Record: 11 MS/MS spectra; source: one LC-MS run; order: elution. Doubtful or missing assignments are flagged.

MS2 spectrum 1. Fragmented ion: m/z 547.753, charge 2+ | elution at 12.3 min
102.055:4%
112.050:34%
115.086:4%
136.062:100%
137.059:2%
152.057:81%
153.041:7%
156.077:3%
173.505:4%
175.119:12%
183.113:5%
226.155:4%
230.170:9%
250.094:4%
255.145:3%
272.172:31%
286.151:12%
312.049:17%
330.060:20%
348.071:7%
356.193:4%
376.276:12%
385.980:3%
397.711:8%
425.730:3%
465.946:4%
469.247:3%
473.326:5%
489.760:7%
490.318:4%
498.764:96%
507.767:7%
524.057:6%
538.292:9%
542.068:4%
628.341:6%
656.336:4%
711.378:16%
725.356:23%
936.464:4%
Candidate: [+42.0106]-SRPSSVS[+79.9663]PR (confidence 70%)
Peak labels:
175.119: y(1)
272.172: y(2)
286.151: b(2)
656.336: b(6)
255.145: y(2)-NH3
711.378: y(7)-H3PO4
356.193: y(7)-H3PO4++
725.356: b(7)-H3PO4
102.055: a(1)
628.341: a(6)
498.764: parent-H3PO4++

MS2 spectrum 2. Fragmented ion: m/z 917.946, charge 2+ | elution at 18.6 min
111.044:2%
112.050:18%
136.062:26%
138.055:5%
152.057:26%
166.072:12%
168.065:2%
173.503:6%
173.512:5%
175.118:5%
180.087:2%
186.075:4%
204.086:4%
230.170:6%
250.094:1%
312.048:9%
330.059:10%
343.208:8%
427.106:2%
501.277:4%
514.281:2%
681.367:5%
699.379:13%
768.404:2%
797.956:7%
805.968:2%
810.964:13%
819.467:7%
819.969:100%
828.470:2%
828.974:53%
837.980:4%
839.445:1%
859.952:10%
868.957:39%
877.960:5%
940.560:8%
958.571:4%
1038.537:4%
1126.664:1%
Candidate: [+229.1629]-S[+79.9663]QSK[+229.1629]S[+79.9663]PTGTPAR (confidence 65%) or [+229.1629]-SQS[+79.9663]K[+229.1629]S[+79.9663]PTGTPAR (confidence 30%)
Taxon: Homo sapiens
Peak labels under the best match:
175.118: y(1)
343.208: y(3)
501.277: y(5)
699.379: y(7)
681.367: y(7)-H2O
768.404: y(8)-H3PO4
514.281: b(3)-H3PO4
1038.537: b(5)-H3PO4
868.957: parent-H3PO4++
230.170: tag ion

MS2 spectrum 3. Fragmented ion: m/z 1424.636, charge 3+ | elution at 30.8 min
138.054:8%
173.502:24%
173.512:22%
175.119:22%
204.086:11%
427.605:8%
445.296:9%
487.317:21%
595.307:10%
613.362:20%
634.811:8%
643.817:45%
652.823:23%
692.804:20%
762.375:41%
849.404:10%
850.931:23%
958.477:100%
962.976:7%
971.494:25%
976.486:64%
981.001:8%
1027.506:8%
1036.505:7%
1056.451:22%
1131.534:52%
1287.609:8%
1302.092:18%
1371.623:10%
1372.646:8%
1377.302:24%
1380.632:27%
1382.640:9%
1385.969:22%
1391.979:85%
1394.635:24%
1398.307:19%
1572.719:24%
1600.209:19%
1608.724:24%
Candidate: [+229.1629]-TRGS[+79.9663]ETDGRDQTIALEEC[+57.0215]NQEGEPGTPANSPSSTSQR (confidence 80%)
Peak labels:
175.119: y(1)
762.375: y(7)
849.404: y(8)
1131.534: y(11)
1572.719: y(16)
1608.724: y(30)++
487.317: b(2)
1056.451: b(7)
692.804: b(10)++
1371.623: y(26)-H2O++
1600.209: y(30)-NH3++
613.362: b(4)-H3PO4
958.477: b(7)-H3PO4
643.817: b(10)-H3PO4++
971.494: b(16)-H3PO4++
1394.635: b(23)-H3PO4++
1391.979: parent-H3PO4+++

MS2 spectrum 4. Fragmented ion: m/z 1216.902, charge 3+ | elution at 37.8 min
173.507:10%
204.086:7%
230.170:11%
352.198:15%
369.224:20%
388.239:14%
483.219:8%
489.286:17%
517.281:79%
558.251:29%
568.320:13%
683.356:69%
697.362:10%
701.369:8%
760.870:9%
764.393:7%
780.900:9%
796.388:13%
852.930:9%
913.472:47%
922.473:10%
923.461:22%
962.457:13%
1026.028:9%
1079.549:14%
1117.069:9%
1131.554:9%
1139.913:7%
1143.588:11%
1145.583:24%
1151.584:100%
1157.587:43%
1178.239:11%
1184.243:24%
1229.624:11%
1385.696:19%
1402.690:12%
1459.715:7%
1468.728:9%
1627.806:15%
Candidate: [+229.1629]-GTEPS[+79.9663]PGGTPQPSRPVS[+79.9663]PAGPPEGVPEEAQPPR (confidence 50%) or [+229.1629]-GTEPSPGGT[+79.9663]PQPSRPVS[+79.9663]PAGPPEGVPEEAQPPR (confidence 35%)
Taxon: Homo sapiens
Peak labels under the best match:
369.224: y(3)
568.320: y(5)
697.362: y(6)
923.461: y(8)
1079.549: y(10)
1402.690: y(13)
1459.715: y(14)
1627.806: y(16)
388.239: b(2)
517.281: b(3)
352.198: y(3)-NH3
1117.069: y(22)-H3PO4++
1229.624: y(24)-H3PO4++
683.356: b(5)-H3PO4
780.900: b(14)-H3PO4++
962.457: b(17)-H3PO4++
489.286: a(3)
1184.243: parent-H3PO4+++
230.170: tag ion

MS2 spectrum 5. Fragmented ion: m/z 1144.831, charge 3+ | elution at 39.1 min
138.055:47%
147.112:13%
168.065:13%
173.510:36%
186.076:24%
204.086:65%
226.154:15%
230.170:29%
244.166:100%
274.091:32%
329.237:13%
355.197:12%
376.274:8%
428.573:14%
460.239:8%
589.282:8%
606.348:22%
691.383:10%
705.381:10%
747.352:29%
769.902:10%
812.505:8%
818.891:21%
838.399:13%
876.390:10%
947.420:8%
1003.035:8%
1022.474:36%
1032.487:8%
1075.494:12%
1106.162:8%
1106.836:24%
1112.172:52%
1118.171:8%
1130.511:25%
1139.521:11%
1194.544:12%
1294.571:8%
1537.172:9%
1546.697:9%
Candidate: no peptide assigned

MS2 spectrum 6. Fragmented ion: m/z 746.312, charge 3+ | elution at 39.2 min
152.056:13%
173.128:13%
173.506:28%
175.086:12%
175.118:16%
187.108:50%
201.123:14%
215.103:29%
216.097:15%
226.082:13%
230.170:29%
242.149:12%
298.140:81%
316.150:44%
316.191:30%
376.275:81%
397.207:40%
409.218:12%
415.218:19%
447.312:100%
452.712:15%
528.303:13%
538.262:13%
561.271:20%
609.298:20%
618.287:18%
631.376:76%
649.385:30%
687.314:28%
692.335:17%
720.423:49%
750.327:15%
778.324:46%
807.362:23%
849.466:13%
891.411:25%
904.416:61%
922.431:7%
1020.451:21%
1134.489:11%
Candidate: [+229.1629]-TDDGC[+57.0215]LENTPDT[+79.9663]AEFSR (confidence 99%)
Modified residues: a TMT 6/10/11-plex tag on the N-terminus, carbamidomethylation on C5 and phosphorylation on T12; Backbone bonds with an ion: 10 of 16; Taxon: Homo sapiens; Order taken from the database: T1-D3, T9-T12, F15-S16
Peak labels:
175.118: y(1)
409.218: y(3)
538.262: y(4)
609.298: y(5)
561.271: b(3)
618.287: b(4)
778.324: b(5)
891.411: b(6)
1020.451: b(7)
1134.489: b(8)
692.335: y(6)-H3PO4
807.362: y(7)-H3PO4
904.416: y(8)-H3PO4
452.712: y(8)-H3PO4++
750.327: a(5)
230.170: tag ion

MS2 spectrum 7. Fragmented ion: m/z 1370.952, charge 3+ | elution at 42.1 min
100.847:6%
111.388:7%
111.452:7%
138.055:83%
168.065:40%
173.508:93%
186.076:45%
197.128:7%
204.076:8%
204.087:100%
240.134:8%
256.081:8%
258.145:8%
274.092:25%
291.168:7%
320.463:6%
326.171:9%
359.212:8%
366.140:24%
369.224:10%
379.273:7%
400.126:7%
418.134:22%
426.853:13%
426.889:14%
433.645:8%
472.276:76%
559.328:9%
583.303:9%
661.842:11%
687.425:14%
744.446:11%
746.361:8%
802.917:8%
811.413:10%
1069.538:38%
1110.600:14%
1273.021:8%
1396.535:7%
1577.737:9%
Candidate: no peptide assigned

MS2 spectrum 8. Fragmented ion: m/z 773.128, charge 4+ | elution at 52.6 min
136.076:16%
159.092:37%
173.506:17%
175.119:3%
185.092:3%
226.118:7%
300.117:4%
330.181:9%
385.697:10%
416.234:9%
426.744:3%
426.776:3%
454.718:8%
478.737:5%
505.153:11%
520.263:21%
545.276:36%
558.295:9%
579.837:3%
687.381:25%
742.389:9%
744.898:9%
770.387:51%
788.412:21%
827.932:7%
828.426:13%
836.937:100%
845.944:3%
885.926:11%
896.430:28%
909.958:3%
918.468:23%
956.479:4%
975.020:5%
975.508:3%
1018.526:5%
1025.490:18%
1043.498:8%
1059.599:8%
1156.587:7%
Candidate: [+229.1629]-ADEPQWSLYPSDSQVS[+79.9663]EEVK[+229.1629]TR (confidence 60%) or [+229.1629]-ADEPQWSLYPSDSQVSEEVK[+229.1629]T[+79.9663]R (confidence 35%)
Taxon: Homo sapiens
Peak labels under the best match:
175.119: y(1)
885.926: y(13)++
416.234: b(2)
545.276: b(3)
770.387: b(5)
1043.498: b(7)
1156.587: b(8)
1059.599: y(7)-H3PO4
579.837: y(8)-H3PO4++
687.381: y(10)-H3PO4++
744.898: y(11)-H3PO4++
788.412: y(12)-H3PO4++
836.937: y(13)-H3PO4++
918.468: y(14)-H3PO4++
975.020: y(15)-H3PO4++
1018.526: y(16)-H3PO4++
1025.490: b(7)-H2O
742.389: a(5)
185.092: internal PS
226.118: internal PQ
300.117: internal PSD
136.076: imm. Y
159.092: imm. W

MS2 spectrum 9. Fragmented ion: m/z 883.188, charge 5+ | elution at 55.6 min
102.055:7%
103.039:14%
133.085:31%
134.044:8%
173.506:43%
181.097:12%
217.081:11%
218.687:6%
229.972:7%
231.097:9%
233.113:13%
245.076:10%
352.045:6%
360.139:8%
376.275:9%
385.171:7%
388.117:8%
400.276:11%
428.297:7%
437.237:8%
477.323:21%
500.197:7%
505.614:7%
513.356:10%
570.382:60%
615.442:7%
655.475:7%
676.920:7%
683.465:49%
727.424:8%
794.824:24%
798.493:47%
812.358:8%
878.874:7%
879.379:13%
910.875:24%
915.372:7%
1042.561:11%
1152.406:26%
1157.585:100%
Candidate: [+229.1629]-LGLGIDEDDPTADDTSAAVTEEM[+15.9949]PPLEGDDDTSRM[+15.9949]EEVD (confidence 90%)
Modified residues: a TMT 6/10/11-plex tag on the N-terminus, oxidation on M23 and oxidation on M35; Backbone bonds with an ion: 10 of 38; Taxon: Homo sapiens; Order taken from the database: L1-G2, E7-D8, P10-M23, P24-E37
Peak labels:
134.044: y(1)
233.113: y(2)
910.875: y(16)++
400.276: b(2)
513.356: b(3)
570.382: b(4)
683.465: b(5)
798.493: b(6)
1042.561: b(8)
1157.585: b(9)
878.874: y(16)-CH4SO++
655.475: a(5)
217.081: internal DT
231.097: internal TE
245.076: internal DE
360.139: internal TEE
385.171: internal DPTA
437.237: internal PPLE
500.197: internal PTADD
102.055: imm. E
879.379: y(16)-CH4SO++ isotope

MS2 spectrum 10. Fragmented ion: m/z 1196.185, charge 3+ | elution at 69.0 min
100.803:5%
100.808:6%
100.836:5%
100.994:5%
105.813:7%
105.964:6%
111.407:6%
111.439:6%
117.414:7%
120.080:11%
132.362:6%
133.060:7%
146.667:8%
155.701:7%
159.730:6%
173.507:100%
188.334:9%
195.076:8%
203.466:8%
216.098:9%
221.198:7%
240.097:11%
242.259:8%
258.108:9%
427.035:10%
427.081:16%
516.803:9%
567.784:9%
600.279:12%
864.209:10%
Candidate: unassigned

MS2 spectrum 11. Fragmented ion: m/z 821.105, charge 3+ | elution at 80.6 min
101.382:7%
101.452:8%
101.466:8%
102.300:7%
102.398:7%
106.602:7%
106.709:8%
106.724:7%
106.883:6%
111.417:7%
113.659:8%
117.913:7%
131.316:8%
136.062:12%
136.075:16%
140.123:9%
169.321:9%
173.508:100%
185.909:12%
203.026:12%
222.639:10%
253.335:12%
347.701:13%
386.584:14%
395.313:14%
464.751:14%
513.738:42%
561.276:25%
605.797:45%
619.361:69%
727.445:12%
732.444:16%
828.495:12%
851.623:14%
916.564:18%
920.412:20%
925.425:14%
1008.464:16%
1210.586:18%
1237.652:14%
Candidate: [+229.1629]-TIS[+79.9663]AQDTLAYATALLNEK[+229.1629] (confidence 60%) or [+229.1629]-T[+79.9663]ISAQDTLAYATALLNEK[+229.1629] (confidence 20%)
Peak labels under the best match:
619.361: y(3)
732.444: y(4)
916.564: y(6)
925.425: b(6)
1210.586: b(9)
828.495: y(5)-NH3
1008.464: b(7)-H2O
136.075: imm. Y

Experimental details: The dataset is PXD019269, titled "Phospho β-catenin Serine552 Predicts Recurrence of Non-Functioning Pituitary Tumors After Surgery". Species sampled: Homo sapiens. Sample details: material: pituitary tumour tissue; clinical group: non-functioning pituitary tumour; extract: TiO2 phosphopeptide enrichment; tmt channels: non-invasive/non-recurrent (126), invasive (127, 129), recurrent (130); fraction: bRPLC fraction 9. Peptides were generated by digestion with trypsin. Fragmentation by HCD; spectra measured on LTQ Orbitrap.